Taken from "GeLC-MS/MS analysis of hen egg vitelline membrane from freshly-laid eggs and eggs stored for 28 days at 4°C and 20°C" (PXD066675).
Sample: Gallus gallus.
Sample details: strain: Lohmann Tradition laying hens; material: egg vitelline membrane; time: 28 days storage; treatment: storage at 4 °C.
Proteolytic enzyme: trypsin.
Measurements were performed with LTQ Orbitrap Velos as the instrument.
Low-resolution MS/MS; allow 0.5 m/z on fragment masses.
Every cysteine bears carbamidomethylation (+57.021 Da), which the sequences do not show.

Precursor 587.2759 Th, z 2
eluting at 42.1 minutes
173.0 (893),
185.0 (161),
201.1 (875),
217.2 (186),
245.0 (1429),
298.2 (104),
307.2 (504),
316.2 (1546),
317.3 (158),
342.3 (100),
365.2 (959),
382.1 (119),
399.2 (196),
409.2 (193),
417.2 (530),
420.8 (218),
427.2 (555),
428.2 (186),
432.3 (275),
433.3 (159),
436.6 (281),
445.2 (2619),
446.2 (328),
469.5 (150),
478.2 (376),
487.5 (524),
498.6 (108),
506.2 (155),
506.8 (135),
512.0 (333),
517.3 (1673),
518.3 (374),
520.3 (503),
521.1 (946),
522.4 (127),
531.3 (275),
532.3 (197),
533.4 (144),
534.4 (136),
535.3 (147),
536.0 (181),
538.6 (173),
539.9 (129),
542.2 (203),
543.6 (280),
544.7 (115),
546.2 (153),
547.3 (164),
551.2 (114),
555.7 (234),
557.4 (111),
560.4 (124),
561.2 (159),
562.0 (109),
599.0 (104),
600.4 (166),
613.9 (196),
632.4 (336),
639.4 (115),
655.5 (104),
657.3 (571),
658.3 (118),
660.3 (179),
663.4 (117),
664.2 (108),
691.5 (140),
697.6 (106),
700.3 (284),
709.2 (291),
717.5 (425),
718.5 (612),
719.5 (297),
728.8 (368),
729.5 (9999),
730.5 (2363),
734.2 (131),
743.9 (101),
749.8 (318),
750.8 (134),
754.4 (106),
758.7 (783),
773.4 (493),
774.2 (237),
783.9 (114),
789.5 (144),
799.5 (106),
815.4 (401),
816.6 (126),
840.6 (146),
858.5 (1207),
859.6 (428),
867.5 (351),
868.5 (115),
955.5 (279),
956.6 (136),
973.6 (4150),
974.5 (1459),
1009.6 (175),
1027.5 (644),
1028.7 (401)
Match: SLDEPDPLCK
Confidence in the match: 0.99
Other contenders: none
Modified residues: only the fixed ones
Elemental formula: C49H80N12O19S
Calculated mass: 1172.5383 Da
Matched intensity: 68%
Precursor neutral mass: 1172.537 Da
Residues whose order the peaks leave open: S1-L2, P7-L8
Ions assigned:
* 173.0 = a2
* 201.1 = b2
* 307.2 = y2
* 316.2 = b3
* 365.2 = y6²⁺
* 417.2 = a4
* 427.2 = b4-H2O
* 428.2 = b4-H2O M+1
* 445.2 = b4
* 446.2 = b4 M+1
* 487.5 = y8²⁺
* 517.3 = y4
* 518.3 = y4 M+1
* 542.2 = b5
* 632.4 = y5
* 657.3 = b6
* 658.3 = b6 M+1
* 729.5 = y6
* 730.5 = y6 M+1
* 858.5 = y7
* 859.6 = y7 M+1
* 867.5 = b8
* 868.5 = b8 M+1
* 955.5 = y8-H2O
* 956.6 = y8-H2O M+1
* 973.6 = y8
* 974.5 = y8 M+1
* 1027.5 = b9
* 1028.7 = b9 M+1